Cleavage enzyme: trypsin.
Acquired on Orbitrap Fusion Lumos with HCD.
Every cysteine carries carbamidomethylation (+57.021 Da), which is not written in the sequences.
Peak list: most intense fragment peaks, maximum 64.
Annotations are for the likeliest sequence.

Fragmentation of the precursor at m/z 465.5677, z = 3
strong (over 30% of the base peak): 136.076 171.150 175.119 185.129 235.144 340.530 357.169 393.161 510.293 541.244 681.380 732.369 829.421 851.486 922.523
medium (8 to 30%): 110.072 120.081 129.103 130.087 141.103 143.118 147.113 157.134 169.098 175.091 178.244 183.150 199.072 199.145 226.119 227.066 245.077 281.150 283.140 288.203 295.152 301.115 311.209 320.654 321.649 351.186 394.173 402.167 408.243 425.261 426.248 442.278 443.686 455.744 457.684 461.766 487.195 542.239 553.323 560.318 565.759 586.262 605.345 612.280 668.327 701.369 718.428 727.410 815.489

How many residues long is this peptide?
Its length is 12 residues.

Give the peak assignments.
175.119,y1+
288.203,y2+
425.261,y3+
553.323,y4+
681.380,y5+
851.486,y7+
426.248,y7++
922.523,y8+
461.766,y8++
510.293,y9++
340.530,y9+++
245.077,b2+
227.066,b2-H2O+
226.119,int PAG
110.072,immonium H

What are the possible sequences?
{"EDMPAGLQQHLR": "almost certain"}